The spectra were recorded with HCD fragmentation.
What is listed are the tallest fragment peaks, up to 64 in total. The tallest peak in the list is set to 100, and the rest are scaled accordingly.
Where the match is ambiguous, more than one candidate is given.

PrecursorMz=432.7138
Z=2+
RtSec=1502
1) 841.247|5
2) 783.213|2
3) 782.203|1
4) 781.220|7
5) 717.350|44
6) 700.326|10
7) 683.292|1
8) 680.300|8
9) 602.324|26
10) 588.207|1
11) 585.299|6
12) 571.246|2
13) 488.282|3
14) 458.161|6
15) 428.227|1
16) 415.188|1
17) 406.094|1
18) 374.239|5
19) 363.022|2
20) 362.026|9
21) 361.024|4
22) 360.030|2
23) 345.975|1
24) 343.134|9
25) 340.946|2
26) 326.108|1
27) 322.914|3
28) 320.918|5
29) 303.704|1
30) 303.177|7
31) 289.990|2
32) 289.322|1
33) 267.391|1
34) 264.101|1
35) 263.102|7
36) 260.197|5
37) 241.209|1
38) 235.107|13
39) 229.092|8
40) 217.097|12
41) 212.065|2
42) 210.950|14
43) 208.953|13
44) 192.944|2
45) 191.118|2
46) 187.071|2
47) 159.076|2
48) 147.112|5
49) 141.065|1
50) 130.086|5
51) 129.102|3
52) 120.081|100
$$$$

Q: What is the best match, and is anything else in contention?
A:
1. FDNNNIK - 0.99

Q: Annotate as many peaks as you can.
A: 120.081 (imm(F)); 129.102 (y1-H2O); 130.086 (y1-NH3); 147.112 (y1); 229.092 (internal NN); 235.107 (a2); 260.197 (y2); 263.102 (b2); 343.134 (internal NNN); 374.239 (y3); 458.161 (internal DNNN); 488.282 (y4); 585.299 (y5-NH3); 588.207 (b5-NH3); 602.324 (y5); 700.326 (y6-NH3); 717.350 (y6)